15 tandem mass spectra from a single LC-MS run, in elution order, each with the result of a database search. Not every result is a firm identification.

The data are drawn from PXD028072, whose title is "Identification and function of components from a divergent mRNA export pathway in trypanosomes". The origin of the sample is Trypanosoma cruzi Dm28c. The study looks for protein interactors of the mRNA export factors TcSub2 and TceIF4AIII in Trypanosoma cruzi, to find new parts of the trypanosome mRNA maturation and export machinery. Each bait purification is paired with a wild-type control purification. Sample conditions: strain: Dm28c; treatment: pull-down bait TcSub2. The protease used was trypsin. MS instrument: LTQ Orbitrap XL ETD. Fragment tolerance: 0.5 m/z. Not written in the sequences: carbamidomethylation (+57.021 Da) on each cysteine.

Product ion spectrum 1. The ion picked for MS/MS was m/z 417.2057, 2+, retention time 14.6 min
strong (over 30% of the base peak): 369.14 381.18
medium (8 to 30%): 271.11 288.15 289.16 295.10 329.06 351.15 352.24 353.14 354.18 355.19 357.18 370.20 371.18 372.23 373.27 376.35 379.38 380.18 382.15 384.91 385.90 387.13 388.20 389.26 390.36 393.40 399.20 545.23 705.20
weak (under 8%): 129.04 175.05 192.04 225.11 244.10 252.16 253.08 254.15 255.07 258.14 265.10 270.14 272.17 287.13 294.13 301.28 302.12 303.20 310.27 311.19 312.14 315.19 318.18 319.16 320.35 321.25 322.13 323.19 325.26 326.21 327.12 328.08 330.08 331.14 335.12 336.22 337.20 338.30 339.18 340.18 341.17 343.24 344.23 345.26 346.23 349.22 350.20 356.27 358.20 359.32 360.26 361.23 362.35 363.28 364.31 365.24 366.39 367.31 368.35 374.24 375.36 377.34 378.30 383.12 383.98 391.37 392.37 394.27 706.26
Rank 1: KCGAAGNR - very low
Fragment ions: 705.20 (y7); 399.20 (b4-H2O or y4-H2O); 329.06 (b3-NH3 or y3-NH3); 545.23 (y6 or b6); 271.11 (b2-H2O or y2-H2O); 289.16 (y2 or b2); 175.05 (y1); 706.26 (y7 M+1); 318.18 (a3)

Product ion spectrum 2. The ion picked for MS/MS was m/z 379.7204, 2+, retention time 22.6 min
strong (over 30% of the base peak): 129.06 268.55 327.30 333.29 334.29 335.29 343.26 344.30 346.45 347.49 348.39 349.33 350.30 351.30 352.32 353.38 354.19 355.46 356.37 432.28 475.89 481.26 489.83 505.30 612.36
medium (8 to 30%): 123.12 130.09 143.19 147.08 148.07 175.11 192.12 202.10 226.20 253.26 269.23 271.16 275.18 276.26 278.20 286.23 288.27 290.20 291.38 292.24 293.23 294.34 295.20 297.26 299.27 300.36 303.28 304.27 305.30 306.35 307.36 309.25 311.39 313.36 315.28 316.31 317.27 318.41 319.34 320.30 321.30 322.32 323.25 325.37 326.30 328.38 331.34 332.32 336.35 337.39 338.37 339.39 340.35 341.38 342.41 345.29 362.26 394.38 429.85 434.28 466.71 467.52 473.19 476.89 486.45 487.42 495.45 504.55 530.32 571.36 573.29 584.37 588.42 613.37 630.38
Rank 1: GLRPGMK - fairly high
Fragment ions: 612.36 (b6); 351.30 (y6++); 432.28 (y4); 327.30 (b3); 481.26 (b5); 147.08 (y1); 299.27 (a3); 613.37 (b6 M+1); 278.20 (y2); 143.19 (a2); 309.25 (b3-H2O); 588.42 (y5)

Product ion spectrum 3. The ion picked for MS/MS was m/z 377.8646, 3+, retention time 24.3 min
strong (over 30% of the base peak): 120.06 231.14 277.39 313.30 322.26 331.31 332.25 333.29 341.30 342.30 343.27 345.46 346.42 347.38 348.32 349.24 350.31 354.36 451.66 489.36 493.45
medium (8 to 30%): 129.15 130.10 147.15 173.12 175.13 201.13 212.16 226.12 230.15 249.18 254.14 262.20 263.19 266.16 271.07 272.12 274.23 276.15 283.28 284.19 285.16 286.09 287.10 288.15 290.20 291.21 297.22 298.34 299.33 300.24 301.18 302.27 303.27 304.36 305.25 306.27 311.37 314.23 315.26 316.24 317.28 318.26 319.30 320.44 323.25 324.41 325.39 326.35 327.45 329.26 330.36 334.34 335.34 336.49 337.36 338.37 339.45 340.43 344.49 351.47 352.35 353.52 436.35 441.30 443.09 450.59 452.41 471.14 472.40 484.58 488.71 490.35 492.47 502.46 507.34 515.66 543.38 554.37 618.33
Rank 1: TKHFELNDK - low
Fragment ions: 489.36 (y4); 493.45 (b8++); 451.66 (y7++); 322.26 (b5++); 120.06 (imm(F)); 618.33 (y5); 262.20 (y2); 490.35 (y4 M+1); 147.15 (y1); 230.15 (b2)

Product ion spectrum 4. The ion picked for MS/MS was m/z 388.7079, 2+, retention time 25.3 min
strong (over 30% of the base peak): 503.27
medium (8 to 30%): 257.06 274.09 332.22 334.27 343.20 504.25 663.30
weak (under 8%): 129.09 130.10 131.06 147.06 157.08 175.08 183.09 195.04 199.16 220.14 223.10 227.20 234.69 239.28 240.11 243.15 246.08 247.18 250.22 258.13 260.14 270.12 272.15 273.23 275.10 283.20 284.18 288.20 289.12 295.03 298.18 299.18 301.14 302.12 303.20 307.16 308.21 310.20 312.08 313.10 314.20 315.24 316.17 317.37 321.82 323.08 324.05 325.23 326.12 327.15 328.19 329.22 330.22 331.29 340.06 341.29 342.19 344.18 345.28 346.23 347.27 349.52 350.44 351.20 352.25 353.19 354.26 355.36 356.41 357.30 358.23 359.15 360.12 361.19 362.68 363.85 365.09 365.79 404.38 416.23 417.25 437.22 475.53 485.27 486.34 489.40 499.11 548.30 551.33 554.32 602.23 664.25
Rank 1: ICAASVR - medium
Fragment ions: 503.27 (y5); 663.30 (y6); 274.09 (b2 or y2); 504.25 (y5 M+1); 332.22 (y6++); 257.06 (y2-NH3 or b2-NH3); 343.20 (y3-H2O); 361.19 (y3); 664.25 (y6 M+1); 416.23 (b4); 175.08 (y1); 246.08 (a2); 417.25 (b4 M+1)

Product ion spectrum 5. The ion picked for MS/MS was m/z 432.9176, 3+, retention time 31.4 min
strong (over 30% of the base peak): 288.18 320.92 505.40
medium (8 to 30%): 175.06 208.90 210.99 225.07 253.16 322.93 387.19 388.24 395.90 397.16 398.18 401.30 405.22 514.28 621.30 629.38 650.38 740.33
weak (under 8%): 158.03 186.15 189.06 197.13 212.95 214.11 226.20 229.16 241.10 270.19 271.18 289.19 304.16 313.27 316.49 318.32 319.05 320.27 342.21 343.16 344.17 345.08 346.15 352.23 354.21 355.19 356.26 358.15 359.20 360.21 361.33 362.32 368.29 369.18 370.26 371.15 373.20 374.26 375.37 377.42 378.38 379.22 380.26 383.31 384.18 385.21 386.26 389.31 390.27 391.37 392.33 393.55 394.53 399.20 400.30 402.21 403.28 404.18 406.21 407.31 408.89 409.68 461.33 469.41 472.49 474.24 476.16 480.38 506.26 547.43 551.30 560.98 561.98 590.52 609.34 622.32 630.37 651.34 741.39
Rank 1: unassigned

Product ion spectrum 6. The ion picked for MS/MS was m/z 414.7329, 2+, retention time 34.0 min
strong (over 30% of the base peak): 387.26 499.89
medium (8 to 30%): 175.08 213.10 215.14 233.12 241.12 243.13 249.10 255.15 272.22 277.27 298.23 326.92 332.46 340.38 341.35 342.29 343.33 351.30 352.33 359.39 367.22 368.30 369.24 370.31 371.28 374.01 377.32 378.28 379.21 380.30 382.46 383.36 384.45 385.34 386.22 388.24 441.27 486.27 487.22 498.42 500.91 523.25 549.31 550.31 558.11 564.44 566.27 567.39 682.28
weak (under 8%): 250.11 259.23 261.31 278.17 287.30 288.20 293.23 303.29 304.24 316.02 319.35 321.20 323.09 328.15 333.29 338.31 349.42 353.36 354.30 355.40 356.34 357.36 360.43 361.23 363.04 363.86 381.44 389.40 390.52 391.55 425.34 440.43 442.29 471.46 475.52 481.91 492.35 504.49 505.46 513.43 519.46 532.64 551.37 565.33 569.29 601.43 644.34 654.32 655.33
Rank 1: no confident match

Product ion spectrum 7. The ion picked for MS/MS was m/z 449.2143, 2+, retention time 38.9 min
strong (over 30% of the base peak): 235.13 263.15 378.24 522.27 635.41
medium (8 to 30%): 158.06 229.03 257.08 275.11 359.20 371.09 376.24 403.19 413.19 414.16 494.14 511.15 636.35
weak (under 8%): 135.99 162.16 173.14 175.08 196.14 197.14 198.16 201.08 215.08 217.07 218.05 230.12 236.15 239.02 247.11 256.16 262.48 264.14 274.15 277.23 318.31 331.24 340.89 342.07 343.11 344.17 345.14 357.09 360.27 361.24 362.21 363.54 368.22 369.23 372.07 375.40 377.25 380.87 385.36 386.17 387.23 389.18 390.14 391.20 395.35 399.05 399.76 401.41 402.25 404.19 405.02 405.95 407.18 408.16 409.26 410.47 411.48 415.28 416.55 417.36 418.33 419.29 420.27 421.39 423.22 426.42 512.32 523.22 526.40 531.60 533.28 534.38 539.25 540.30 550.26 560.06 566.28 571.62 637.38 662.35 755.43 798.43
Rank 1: no peptide assigned

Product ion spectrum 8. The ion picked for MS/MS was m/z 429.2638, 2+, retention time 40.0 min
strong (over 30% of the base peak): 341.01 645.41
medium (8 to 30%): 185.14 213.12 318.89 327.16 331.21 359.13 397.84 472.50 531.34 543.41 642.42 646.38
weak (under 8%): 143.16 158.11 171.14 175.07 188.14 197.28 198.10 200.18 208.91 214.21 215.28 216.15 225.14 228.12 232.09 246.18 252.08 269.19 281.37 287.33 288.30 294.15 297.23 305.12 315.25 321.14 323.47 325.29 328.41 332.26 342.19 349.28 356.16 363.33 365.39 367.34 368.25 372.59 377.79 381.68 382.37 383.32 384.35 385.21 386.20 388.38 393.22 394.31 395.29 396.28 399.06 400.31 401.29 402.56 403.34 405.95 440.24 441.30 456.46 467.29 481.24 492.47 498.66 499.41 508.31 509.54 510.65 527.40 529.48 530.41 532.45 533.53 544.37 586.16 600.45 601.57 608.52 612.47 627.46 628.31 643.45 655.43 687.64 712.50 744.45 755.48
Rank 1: NTVALLAR - fairly high; LVNISVGR - very low
The fragments do not clearly separate these candidates.
Fragment ions (top candidate): 543.41 (y5); 642.42 (y6); 472.50 (y4); 359.13 (y3); 216.15 (b2); 175.07 (y1); 315.25 (b3); 297.23 (b3-H2O); 643.45 (y6 M+1); 386.20 (b4); 544.37 (y5 M+1); 246.18 (y2); 481.24 (b5-H2O)

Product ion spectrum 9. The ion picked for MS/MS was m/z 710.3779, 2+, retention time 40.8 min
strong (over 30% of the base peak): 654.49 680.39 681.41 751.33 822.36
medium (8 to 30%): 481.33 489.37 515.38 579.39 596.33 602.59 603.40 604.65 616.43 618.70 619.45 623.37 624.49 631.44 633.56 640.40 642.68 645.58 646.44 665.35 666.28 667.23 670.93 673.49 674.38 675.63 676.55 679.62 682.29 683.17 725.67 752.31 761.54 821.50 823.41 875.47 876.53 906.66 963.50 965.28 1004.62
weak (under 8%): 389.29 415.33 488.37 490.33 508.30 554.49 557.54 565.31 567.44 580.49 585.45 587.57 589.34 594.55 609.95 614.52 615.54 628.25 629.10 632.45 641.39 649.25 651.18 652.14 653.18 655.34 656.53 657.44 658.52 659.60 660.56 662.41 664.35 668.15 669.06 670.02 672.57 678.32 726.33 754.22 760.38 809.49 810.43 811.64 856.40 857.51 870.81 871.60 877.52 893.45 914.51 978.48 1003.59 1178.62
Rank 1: unknown

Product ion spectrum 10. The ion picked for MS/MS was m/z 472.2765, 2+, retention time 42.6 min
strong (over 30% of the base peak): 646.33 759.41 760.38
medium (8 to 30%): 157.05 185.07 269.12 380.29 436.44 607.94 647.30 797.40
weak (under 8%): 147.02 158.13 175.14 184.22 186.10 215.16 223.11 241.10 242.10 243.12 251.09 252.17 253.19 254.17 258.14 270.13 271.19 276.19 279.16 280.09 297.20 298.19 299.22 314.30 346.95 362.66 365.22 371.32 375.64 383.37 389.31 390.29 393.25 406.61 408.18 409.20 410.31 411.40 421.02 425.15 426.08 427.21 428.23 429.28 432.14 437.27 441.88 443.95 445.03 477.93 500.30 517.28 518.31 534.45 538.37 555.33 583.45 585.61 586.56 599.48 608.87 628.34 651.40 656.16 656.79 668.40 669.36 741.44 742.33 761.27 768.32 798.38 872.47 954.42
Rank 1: ALLELQEK - fairly high; ALLEQLEK - very low
The order of two neighbouring residues is in doubt.
Fragment ions (top candidate): 759.41 (y6); 646.33 (y5); 760.38 (y6 M+1); 380.29 (y6++); 185.07 (b2); 157.05 (a2); 647.30 (y5 M+1); 797.40 (b7); 298.19 (b3); 517.28 (y4); 651.40 (b6-NH3); 427.21 (b4); 668.40 (b6); 798.38 (b7 M+1); 276.19 (y2); 518.31 (y4 M+1); 258.14 (y2-H2O); 628.34 (y5-H2O); 669.36 (b6 M+1)

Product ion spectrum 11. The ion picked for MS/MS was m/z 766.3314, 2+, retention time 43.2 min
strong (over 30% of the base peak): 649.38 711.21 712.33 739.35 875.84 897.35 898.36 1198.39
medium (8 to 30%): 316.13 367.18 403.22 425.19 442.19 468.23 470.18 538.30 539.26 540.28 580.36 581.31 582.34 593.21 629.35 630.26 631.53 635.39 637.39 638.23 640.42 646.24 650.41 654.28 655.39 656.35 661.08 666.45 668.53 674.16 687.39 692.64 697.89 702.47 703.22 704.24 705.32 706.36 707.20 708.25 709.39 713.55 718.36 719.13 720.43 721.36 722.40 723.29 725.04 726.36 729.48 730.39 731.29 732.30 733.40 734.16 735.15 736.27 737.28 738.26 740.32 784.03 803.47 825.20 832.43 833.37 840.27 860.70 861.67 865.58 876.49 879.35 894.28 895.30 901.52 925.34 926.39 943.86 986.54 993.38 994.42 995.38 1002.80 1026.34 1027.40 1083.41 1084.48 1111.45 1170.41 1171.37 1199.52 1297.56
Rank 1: not identified

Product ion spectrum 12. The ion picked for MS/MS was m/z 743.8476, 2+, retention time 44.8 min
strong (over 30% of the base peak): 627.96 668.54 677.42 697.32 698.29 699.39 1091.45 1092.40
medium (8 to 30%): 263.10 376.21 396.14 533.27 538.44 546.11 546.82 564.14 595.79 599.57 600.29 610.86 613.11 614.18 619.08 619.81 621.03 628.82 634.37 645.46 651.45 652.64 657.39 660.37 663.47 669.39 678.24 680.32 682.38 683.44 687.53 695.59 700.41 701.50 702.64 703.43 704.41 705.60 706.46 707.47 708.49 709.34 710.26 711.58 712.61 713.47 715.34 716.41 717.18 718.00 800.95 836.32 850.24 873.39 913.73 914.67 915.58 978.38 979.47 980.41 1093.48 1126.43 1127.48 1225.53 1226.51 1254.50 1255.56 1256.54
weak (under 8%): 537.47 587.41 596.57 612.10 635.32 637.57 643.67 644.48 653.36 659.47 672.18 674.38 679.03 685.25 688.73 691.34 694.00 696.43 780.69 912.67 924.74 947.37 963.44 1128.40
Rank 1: no reliable match

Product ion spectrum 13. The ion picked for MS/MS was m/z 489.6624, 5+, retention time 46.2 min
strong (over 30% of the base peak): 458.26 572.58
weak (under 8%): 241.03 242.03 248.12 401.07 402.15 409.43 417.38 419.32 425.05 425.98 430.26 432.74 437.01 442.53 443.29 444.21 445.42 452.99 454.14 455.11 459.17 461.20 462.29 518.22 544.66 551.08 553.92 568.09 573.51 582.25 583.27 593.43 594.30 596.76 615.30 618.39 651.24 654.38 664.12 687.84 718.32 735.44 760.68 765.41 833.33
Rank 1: ASPQAFVLHHGIYANAIAVEAHK - medium
Fragment ions: 654.38 (y6)

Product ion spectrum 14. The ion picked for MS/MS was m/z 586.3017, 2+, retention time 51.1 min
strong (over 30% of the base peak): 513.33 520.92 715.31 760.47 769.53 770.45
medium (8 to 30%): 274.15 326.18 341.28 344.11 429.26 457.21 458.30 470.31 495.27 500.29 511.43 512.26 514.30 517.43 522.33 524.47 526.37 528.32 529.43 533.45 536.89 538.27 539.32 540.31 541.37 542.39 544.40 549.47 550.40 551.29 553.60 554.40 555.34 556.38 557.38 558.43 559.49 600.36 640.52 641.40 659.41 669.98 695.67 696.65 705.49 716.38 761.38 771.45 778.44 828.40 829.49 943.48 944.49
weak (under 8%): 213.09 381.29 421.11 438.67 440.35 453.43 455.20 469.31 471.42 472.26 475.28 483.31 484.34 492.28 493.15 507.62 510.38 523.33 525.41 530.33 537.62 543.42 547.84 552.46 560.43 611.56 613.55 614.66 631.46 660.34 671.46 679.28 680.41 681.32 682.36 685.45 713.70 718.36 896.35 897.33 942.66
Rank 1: MPDLMAPAVAR - medium
Fragment ions: 715.31 (y7); 513.33 (y5); 520.92 (y10++); 716.38 (y7 M+1); 457.21 (b4); 326.18 (b3-H2O); 344.11 (b3); 943.48 (y9); 429.26 (a4); 828.40 (y8); 514.30 (y5 M+1); 944.49 (y9 M+1); 458.30 (b4 M+1)

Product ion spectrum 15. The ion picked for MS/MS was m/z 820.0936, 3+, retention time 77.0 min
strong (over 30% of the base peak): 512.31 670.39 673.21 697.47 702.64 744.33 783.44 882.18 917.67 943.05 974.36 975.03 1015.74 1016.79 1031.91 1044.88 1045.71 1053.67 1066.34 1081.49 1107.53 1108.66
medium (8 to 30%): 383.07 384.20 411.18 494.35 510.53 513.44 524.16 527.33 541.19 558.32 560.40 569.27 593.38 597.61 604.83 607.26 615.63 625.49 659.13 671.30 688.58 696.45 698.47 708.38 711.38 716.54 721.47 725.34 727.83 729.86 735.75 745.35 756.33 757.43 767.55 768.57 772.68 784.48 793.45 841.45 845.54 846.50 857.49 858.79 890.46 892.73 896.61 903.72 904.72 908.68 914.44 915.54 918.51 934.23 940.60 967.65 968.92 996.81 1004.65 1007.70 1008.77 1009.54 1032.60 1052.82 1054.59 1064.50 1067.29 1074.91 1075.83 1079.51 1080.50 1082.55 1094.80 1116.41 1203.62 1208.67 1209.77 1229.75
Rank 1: DLVTPIMAYPSENIFAALPPGGGK - fairly high
Fragment ions: 512.31 (y6); 917.67 (b17++); 974.36 (b18++); 1066.34 (y21++); 882.18 (b16++); 1015.74 (y20++); 914.44 (y10); 841.45 (b8); 1004.65 (b9); 411.18 (b4-H2O); 696.45 (y8); 727.83 (y15++); 767.55 (y9); 625.49 (y7); 513.44 (y6 M+1); 716.54 (b13++); 915.54 (y10 M+1)